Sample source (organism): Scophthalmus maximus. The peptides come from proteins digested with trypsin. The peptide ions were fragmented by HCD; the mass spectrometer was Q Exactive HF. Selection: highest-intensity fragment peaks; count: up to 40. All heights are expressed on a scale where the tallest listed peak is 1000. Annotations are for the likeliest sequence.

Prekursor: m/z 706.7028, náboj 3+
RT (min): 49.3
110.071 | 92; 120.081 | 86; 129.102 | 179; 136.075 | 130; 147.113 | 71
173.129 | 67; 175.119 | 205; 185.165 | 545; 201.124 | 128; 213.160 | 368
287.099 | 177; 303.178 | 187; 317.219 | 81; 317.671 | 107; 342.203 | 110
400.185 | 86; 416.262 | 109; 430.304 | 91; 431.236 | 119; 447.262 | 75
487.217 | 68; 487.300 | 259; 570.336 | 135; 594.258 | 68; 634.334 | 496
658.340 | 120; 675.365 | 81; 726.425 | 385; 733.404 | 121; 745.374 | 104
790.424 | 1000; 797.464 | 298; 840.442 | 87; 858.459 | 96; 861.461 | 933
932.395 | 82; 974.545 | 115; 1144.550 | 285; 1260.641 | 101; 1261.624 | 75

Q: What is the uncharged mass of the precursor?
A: 2117.087 Da, calculated as (m/z − 1.00728) × 3.

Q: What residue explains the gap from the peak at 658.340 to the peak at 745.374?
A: The peaks are 87.034 apart, matching serine (S) with residue mass 87.032.

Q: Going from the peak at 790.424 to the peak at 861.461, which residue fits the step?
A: Gap 71.037: alanine (A), residue mass 71.037.

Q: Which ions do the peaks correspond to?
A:
175.119	y1
303.178	y2
416.262	y3
487.300	y4
634.334	y5
317.671	y5^2+
733.404	y6
790.424	y7
861.461	y8
431.236	y8^2+
974.545	y9
1260.641	y12
213.160	b2
342.203	b3
658.340	b6
745.374	b7
858.459	b8
1144.550	b11
570.336	y5-CH4SO
726.425	y7-CH4SO
797.464	y8-CH4SO
840.442	b8-H2O
185.165	a2
173.129	int SL-CO
201.124	int SL
287.099	int GND
400.185	int LGND

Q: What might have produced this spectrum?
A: VIESTQSLGNDLAGVM[Oxidation]ALQR, probability 0.99

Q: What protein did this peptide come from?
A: Spectrin beta chain (F2P81_008765, A0A6A4T577), residues 1038 to 1057; it is shared, with other genes numbering 2.